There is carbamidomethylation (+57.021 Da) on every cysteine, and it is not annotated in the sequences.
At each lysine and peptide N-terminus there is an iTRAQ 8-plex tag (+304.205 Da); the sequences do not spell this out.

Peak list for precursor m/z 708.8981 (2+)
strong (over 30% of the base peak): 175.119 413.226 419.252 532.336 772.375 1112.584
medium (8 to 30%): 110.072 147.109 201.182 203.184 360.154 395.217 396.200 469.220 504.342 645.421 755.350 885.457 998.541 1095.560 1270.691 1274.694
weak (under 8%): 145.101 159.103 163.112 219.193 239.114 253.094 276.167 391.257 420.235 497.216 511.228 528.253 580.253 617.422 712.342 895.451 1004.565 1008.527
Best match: NILPFDHTR
Estimated confidence: very strong
Modifications: only the fixed ones; Elemental formula: C57[13C]7H101N18[15N]O17; Backbone bonds with an ion: 7 of 8; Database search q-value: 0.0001; Observed mass: 1415.782 Da; Stretches of unproven order: P4-F5
Annotated peaks: 175.12 y(1) +R, 276.17 y(2) +T, 413.23 y(3) +H, 528.25 y(4) +D, 772.38 y(6) +PF, 885.46 y(7) +L, 998.54 y(8) +I, 419.25 b(1) +N, 532.34 b(2) +I, 645.42 b(3) +L, 1004.57 b(6) +PFD, 395.22 y(3)-H2O, 396.20 y(3)-NH3, 511.23 y(4)-NH3, 755.35 y(6)-NH3, 391.26 a(1), 504.34 a(2), 617.42 a(3), 239.11 internal HT, 253.09 internal DH, 360.15 internal PFD, 497.22 internal PFDH, 110.07 imm(H)

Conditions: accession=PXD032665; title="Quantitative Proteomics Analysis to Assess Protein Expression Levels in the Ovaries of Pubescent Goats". The sample was obtained from Capra hircus. Sample conditions: strain: Anhui white goat; material: ovary; itraq mix: prepubertal and pubertal ovaries. Digestion of the proteins employed trypsin. Mass spectrometer used: Q Exactive HF.